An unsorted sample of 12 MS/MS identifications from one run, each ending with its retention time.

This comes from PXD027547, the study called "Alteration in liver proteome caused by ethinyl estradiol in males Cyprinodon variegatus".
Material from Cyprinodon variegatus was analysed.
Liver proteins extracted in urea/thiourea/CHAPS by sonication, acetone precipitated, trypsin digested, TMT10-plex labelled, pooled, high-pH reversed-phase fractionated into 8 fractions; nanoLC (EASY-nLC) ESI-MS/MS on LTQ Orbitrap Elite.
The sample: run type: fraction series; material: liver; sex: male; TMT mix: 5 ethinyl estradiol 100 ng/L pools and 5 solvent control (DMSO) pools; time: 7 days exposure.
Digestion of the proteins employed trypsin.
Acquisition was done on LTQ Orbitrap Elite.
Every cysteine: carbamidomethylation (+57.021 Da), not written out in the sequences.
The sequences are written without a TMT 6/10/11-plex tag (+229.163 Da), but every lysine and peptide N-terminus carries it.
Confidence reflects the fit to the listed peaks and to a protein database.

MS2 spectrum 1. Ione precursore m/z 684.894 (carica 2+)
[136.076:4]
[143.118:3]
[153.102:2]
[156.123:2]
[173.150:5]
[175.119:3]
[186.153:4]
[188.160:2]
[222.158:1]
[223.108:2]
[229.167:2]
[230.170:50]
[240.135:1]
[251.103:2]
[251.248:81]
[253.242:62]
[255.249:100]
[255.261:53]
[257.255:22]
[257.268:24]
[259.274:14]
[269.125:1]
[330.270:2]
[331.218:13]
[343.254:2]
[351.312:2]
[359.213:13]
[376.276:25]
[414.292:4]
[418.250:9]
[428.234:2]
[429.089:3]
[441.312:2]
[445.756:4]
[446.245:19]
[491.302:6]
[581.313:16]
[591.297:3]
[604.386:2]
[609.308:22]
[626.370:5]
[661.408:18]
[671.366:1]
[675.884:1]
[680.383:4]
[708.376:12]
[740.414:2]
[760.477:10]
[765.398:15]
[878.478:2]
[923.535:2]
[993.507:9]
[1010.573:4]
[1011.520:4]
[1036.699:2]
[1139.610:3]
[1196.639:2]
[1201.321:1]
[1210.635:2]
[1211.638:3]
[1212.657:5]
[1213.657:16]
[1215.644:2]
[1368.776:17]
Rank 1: ESYVGLDK
Reliability: high, 99%
Other contenders: none close
Ions assigned:
mz,ion
136.076,imm Y
230.170,cleaved tag
331.218,a1
359.213,b1
376.276,y1
418.250,a2
428.234,b2-H2O
446.245,b2
491.302,y2
581.313,a3
591.297,b3-H2O
604.386,y3
609.308,b3
661.408,y4
675.884,precursor-H2O++
680.383,a4
708.376,b4
760.477,y5
765.398,b5
878.478,b6
923.535,y6
993.507,b7
1010.573,y7
1368.776,precursor
Retention time: 93.3 min

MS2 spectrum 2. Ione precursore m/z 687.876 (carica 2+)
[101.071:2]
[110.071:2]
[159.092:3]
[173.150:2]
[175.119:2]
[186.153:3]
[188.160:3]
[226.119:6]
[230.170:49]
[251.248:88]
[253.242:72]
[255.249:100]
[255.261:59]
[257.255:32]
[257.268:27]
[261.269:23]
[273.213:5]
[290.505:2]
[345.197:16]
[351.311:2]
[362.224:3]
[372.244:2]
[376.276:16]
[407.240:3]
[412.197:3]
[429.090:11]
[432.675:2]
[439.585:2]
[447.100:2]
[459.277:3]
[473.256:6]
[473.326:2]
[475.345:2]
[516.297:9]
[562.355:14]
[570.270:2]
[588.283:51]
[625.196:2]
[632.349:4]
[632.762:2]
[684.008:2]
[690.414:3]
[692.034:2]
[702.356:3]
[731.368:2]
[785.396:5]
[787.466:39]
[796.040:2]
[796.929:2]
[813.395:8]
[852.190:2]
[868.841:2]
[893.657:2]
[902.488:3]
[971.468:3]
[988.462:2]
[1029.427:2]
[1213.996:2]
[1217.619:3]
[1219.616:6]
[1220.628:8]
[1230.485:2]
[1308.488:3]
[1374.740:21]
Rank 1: DQDPQWK
Reliability: high, 99%
Other contenders: none close
Ions assigned:
mz,ion
101.071,imm Q
159.092,imm W
230.170,cleaved tag
345.197,b1
376.276,y1
412.197,int PQW
473.256,b2
562.355,y2
570.270,b3-H2O
588.283,b3
690.414,y3
785.396,a5
787.466,y4
813.395,b5
902.488,y5
1374.740,precursor
Retention time: 79.6 min

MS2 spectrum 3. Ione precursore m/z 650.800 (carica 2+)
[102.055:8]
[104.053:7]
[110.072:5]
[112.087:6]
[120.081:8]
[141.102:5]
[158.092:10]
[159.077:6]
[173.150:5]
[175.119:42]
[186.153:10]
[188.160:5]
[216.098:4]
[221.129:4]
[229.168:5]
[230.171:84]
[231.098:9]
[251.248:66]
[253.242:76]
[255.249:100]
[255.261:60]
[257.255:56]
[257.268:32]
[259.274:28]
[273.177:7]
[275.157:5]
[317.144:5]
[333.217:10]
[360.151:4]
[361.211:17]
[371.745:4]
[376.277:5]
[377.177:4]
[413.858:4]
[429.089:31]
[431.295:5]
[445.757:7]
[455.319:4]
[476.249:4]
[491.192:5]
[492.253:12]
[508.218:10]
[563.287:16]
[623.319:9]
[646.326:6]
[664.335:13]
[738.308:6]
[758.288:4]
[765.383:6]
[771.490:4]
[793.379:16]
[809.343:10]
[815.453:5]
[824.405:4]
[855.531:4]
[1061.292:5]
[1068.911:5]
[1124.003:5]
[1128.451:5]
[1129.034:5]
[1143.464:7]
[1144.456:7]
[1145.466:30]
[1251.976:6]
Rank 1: MMATEMSDR
Reliability: high, 99%
Other contenders: none close
Ions assigned:
mz,ion
102.055,imm E
104.053,imm M
112.087,imm R-NH3
158.092,y1-NH3
175.119,y1
230.171,cleaved tag
333.217,a1
360.151,y3-NH3
361.211,b1
377.177,y3
491.192,y4-NH3
492.253,b2
508.218,y4
563.287,b3
646.326,b4-H2O
664.335,b4
738.308,y6
765.383,a5
793.379,b5
809.343,y7
Retention time: 78.5 min

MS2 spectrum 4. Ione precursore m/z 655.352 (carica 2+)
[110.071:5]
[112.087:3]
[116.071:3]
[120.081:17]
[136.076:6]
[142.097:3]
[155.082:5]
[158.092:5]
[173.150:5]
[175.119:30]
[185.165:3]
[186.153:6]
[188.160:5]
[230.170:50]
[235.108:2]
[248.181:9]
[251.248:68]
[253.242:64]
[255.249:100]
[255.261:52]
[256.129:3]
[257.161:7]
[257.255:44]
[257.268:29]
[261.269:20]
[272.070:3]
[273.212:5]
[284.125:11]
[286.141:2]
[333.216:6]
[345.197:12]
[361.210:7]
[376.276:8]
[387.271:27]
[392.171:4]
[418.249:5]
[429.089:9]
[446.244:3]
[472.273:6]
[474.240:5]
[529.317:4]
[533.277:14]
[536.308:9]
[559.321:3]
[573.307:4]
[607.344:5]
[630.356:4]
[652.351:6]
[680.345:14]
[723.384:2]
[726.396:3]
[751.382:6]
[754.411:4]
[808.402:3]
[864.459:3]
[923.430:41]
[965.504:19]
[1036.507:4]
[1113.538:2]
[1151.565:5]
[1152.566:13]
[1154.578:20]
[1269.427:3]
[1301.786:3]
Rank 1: DTSFAGDLVR
Reliability: high, 99%
Other contenders: none close
Ions assigned:
mz,ion
112.087,imm R-NH3
120.081,imm F
158.092,y1-NH3
175.119,y1
230.170,cleaved tag
257.161,y2-NH3
286.141,int GDL
345.197,b1
387.271,y3
418.249,a2
446.244,b2
533.277,b3
559.321,y5
630.356,y6
652.351,a4
680.345,b4
723.384,a5
751.382,b5
808.402,b6
864.459,y8
923.430,b7
965.504,y9
1036.507,b8
Retention time: 103.0 min

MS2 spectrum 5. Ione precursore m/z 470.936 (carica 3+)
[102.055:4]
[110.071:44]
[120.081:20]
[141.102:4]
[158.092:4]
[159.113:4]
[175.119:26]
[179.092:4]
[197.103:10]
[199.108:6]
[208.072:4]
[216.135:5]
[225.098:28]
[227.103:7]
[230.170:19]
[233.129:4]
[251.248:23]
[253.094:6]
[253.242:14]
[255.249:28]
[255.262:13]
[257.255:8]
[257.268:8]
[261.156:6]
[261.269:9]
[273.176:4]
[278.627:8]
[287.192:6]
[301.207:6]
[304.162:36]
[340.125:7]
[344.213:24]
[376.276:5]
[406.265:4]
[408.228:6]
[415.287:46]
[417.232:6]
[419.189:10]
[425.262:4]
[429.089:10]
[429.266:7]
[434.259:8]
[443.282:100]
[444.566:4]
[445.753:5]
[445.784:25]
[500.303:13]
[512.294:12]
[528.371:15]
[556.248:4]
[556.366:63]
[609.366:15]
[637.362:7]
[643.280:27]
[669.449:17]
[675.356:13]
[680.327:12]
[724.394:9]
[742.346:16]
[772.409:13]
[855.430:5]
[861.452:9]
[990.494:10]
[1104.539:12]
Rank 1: GGVILVSHDER
Reliability: high, 99%
Other contenders: none close
Ions assigned:
mz,ion
102.055,imm E
110.071,imm H
158.092,y1-NH3
175.119,y1
197.103,int SH-CO
225.098,int SH
230.170,cleaved tag
253.094,int HD
278.627,y4++
287.192,b1
304.162,y2
340.125,int SHD
344.213,b2
415.287,a3
419.189,y3
443.282,b3
528.371,a4
556.248,y4
556.366,b4
643.280,y5
669.449,b5
742.346,y6
855.430,y7
Probably co-isolated: AQAHSHENPEFVPYSHLR/5 at m/z 470.44, with y3 425.262, b2 429.266, b3 500.303, y4 512.294, b4 637.362, y5 675.356, b5 724.394, y6 772.409, b6 861.452, b7 990.494, b8 1104.539
Retention time: 64.8 min

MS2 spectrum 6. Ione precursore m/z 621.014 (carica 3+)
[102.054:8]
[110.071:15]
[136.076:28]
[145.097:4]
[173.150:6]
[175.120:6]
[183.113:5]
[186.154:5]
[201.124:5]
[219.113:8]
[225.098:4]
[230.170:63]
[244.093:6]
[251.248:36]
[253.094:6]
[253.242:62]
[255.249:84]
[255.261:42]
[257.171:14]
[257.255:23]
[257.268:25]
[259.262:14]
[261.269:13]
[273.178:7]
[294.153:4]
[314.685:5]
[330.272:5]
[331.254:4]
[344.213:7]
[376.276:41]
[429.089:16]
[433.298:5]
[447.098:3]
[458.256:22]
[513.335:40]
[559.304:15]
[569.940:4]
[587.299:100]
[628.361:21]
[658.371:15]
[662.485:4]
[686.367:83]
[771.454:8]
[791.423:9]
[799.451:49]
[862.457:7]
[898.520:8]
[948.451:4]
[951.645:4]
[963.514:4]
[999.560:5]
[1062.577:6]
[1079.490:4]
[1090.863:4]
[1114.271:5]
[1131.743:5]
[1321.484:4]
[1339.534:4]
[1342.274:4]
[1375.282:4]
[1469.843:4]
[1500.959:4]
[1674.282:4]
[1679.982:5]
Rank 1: NNEVIVTAYDHK
Reliability: high, 99%
Other contenders: none close
Ions assigned:
mz,ion
102.054,imm E
110.071,imm H
136.076,imm Y
183.113,int VT-H2O
201.124,int VT
225.098,int DH-CO
230.170,cleaved tag
244.093,int NE
253.094,int DH
257.171,y2++
314.685,y3++
344.213,b1
376.276,y1
458.256,b2
513.335,y2
559.304,a3
587.299,b3
628.361,y3
658.371,a4
686.367,b4
771.454,a5
791.423,y4
799.451,b5
862.457,y5
898.520,b6
963.514,y6
999.560,b7
1062.577,y7
Retention time: 88.8 min

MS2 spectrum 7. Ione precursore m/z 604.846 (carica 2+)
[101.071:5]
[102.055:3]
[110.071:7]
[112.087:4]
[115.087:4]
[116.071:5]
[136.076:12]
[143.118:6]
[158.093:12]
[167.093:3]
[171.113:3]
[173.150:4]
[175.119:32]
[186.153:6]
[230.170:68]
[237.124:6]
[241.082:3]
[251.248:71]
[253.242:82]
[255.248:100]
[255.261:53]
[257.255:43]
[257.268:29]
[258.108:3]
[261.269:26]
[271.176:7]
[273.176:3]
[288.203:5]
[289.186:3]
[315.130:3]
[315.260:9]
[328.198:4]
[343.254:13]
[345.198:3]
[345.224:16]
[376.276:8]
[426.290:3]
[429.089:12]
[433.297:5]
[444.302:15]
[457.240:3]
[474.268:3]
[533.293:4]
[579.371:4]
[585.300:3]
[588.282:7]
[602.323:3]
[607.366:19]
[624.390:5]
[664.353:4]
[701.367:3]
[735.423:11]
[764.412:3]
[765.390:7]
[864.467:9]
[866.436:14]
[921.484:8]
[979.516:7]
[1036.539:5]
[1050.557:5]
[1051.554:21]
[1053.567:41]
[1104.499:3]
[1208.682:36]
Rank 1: LTYQEGLR
Reliability: high, 99%
Other contenders: none close
Ions assigned:
mz,ion
101.071,imm Q
102.055,imm E
112.087,imm R-NH3
136.076,imm Y
158.093,y1-NH3
175.119,y1
230.170,cleaved tag
271.176,y2-NH3
288.203,y2
315.130,int QEG
315.260,a1
328.198,y3-NH3
343.254,b1
345.224,y3
426.290,b2-H2O
444.302,b2
457.240,y4-NH3
474.268,y4
579.371,a3
585.300,y5-NH3
602.323,y5
607.366,b3
735.423,b4
765.390,y6
864.467,b5
866.436,y7
921.484,b6
1208.682,precursor
Retention time: 84.2 min

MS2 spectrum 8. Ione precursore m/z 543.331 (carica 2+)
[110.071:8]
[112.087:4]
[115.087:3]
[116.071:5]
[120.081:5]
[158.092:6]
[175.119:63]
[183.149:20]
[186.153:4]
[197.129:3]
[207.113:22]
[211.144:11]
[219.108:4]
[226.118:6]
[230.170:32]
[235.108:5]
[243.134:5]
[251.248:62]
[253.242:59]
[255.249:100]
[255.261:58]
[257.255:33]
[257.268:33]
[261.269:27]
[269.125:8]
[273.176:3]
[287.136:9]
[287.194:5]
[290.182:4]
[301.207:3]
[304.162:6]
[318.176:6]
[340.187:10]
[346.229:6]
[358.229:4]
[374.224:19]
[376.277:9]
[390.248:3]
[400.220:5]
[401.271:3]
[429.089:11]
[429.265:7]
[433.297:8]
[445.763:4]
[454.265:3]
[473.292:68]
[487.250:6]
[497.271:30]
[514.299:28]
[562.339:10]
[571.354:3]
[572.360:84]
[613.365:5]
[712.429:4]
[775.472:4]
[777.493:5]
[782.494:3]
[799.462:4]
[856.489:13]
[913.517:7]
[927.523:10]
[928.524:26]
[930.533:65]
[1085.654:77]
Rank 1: GSVVPIER
Reliability: high, 99%
Other contenders: none close
Ions assigned:
mz,ion
112.087,imm R-NH3
158.092,y1-NH3
175.119,y1
230.170,cleaved tag
287.136,y2-NH3
287.194,b1
304.162,y2
340.187,int PIE
346.229,a2
374.224,b2
400.220,y3-NH3
473.292,b3
497.271,y4-NH3
514.299,y4
572.360,b4
613.365,y5
712.429,y6
782.494,b6
799.462,y7
1085.654,precursor
Retention time: 74.3 min

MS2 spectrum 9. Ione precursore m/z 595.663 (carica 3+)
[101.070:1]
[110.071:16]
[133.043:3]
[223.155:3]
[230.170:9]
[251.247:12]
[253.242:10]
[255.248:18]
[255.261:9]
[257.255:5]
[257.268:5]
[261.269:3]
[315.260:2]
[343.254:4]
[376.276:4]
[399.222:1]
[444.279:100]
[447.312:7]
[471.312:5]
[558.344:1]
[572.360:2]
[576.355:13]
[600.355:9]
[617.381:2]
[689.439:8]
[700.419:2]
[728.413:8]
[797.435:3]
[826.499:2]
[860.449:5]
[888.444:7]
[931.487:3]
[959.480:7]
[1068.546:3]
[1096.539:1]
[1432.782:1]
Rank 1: LQEQCAHIEAK
Reliability: high, 99%
Other contenders: none close
Ions assigned:
mz,ion
101.070,imm Q
110.071,imm H
133.043,imm C(cam)
230.170,cleaved tag
315.260,a1
343.254,b1
376.276,y1
447.312,y2
471.312,b2
558.344,y3-H2O
572.360,a3
576.355,y3
600.355,b3
689.439,y4
700.419,a4
728.413,b4
826.499,y5
860.449,a5
888.444,b5
931.487,a6
959.480,b6
1068.546,a7
1096.539,b7
Retention time: 71.0 min

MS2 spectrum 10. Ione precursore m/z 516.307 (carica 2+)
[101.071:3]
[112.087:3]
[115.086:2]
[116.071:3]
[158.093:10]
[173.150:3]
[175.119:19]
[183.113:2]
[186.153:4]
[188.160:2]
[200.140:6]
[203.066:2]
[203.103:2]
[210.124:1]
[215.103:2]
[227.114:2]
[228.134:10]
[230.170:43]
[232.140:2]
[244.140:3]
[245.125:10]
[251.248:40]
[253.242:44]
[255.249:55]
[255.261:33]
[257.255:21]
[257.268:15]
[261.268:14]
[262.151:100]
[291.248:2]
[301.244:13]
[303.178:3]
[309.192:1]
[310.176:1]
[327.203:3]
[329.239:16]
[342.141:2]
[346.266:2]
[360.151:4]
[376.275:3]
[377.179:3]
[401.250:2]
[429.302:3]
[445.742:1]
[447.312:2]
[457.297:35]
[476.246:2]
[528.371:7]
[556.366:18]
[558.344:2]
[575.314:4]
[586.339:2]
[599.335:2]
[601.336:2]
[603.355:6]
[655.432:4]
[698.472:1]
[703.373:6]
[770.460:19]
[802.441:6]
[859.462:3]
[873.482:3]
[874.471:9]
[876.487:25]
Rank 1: VQVVDSR
Reliability: high, 99%
Other contenders: none close
Ions assigned:
mz,ion
101.071,imm Q
112.087,imm R-NH3
158.093,y1-NH3
175.119,y1
200.140,int QV-CO
203.066,int DS
215.103,int VD
228.134,int QV
230.170,cleaved tag
244.140,y2-H2O
245.125,y2-NH3
262.151,y2
301.244,a1
327.203,int QVV
329.239,b1
360.151,y3-NH3
377.179,y3
429.302,a2
457.297,b2
476.246,y4
528.371,a3
556.366,b3
575.314,y5
655.432,b4
703.373,y6
770.460,b5
Retention time: 60.4 min

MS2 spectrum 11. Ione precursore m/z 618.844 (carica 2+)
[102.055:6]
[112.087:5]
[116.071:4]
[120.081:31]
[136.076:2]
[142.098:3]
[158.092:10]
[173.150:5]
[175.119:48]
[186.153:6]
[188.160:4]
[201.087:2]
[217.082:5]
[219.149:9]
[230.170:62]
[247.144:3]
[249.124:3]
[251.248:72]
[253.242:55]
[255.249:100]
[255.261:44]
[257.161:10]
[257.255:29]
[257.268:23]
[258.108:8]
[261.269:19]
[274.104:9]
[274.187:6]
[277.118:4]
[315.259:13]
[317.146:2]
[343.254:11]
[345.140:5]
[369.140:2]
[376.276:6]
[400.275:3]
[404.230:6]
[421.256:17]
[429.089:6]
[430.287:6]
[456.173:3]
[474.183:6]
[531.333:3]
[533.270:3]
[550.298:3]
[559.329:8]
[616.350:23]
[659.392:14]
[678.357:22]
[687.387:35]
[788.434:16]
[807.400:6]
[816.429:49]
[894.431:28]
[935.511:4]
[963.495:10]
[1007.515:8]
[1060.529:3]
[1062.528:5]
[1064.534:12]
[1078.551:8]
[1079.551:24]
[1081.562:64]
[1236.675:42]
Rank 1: LSEGAEFVR
Reliability: high, 99%
Other contenders: none close
Ions assigned:
mz,ion
102.055,imm E
112.087,imm R-NH3
120.081,imm F
158.092,y1-NH3
175.119,y1
230.170,cleaved tag
257.161,y2-NH3
258.108,int EGA
274.104,int SEG
274.187,y2
315.259,a1
343.254,b1
345.140,int SEGA
404.230,y3-NH3
421.256,y3
430.287,b2
531.333,a3
533.270,y4-NH3
550.298,y4
559.329,b3
616.350,b4
659.392,a5
678.357,y6
687.387,b5
788.434,a6
807.400,y7
816.429,b6
894.431,y8
963.495,b7
1236.675,precursor
Retention time: 93.9 min

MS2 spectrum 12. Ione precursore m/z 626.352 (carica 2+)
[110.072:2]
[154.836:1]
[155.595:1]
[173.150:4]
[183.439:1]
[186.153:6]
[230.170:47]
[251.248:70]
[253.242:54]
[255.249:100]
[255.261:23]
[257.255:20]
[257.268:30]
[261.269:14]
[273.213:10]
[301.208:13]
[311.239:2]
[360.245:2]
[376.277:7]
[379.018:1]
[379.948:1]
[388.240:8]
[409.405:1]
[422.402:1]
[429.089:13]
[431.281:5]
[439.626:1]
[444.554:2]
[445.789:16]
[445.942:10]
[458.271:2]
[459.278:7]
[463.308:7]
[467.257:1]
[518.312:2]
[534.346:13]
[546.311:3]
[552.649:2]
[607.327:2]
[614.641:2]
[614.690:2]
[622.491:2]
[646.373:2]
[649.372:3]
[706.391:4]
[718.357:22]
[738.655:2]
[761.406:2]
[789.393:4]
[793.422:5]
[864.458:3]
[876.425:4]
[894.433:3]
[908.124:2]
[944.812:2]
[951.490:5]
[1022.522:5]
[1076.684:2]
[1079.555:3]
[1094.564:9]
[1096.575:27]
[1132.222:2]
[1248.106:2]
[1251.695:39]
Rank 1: ASASGDASK
Reliability: high, 99%
Other contenders: none close
Ions assigned:
mz,ion
230.170,cleaved tag
273.213,a1
301.208,b1
360.245,a2
376.277,y1
388.240,b2
431.281,a3
459.278,b3
463.308,y2
518.312,a4
534.346,y3
546.311,b4
649.372,y4
706.391,y5
718.357,b6
789.393,b7
793.422,y6
864.458,y7
876.425,b8
951.490,y8
1251.695,precursor
Retention time: 41.3 min